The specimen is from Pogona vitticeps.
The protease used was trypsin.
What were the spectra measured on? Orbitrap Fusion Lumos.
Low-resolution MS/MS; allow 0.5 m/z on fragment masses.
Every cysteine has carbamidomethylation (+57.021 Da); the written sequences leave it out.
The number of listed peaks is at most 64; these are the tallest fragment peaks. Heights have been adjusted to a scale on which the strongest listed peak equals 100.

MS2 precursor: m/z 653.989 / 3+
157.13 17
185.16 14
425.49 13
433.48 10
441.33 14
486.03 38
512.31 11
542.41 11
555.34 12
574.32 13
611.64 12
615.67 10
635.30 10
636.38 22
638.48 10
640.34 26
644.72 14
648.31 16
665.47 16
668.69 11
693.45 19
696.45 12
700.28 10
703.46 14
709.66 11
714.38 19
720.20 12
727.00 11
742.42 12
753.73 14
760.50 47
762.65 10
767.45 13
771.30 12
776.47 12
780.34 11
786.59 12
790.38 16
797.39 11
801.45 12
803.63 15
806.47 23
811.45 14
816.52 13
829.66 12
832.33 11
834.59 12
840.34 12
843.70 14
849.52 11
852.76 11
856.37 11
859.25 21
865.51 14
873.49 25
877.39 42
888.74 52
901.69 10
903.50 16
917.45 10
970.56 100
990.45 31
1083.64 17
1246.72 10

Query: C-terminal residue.
S = serine.

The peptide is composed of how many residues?
Residues: 17.

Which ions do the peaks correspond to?
a2 at 157.13, b2 at 185.16, y4-H2O at 441.33, y9++ at 486.03, y10++ at 542.41, y5 at 574.32, precursor-H2O+++ at 648.31, y6 at 703.46, b6 at 714.38, y7-H2O or b13-H2O++ at 742.42, y7 at 760.50, b14-H2O++ at 806.47, y8 at 873.49, b7 at 877.39, y15++ at 888.74, y9 at 970.56, b8 at 990.45, y10 at 1083.64, y11 at 1246.72

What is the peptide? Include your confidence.
SPPMDWYLPLGEDKPKS, almost certain

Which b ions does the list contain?
b2, b6, b7 and b8.